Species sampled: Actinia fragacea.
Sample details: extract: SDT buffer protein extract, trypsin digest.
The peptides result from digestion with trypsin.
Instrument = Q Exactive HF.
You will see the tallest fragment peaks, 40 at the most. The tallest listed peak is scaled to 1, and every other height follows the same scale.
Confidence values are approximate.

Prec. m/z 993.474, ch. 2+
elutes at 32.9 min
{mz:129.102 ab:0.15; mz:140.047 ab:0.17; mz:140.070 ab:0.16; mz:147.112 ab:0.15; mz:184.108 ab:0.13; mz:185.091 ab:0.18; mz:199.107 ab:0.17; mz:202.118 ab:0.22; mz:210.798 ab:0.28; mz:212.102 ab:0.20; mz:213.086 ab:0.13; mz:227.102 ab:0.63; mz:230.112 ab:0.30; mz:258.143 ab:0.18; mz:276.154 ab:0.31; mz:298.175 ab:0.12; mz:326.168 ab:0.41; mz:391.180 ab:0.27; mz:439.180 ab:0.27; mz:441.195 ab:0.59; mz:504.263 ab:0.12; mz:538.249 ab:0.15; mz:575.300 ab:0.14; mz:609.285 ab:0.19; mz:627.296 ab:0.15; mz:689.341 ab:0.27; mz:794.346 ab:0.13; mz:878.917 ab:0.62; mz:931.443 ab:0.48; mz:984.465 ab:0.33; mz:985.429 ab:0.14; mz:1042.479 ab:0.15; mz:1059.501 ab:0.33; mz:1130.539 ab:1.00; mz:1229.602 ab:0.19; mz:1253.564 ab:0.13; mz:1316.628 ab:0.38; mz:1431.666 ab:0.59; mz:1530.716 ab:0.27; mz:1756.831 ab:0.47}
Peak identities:
147.112  y(1) +K
276.154  y(2) +E
391.180  y(3) +D
504.263  y(4) +L
575.300  y(5) +A
689.341  y(6) +N
931.443  y(8) +NQ
1059.501  y(9) +Q
1130.539  y(10) +A
1229.602  y(11) +V
1316.628  y(12) +S
1431.666  y(13) +D
1756.831  y(16) +PEV
878.917  y(16)^2
230.112  b(2) +QT
129.102  y(1)-18
258.143  y(2)-18
1042.479  y(9)-17
212.102  b(2)-18
213.086  b(2)-17
439.180  b(4)-17
538.249  b(5)-17
202.118  a(2)
984.465  prec-18^2
199.107  internal TP
227.102  internal PE
326.168  internal PEV
441.195  internal PEVD
627.296  internal PEVDSV
Match: QTPEVDSVAQNQNALDEK (0.99)
Formula: C81H132N24O34
Calculated monoisotopic mass: 1984.9338 Da
Matched intensity: 83%
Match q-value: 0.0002
Neutral mass: 1984.933 Da
Peptide ends: one end was not made by the enzyme
Stretches of unproven order: Q1-T2, P3-V5, N11-Q12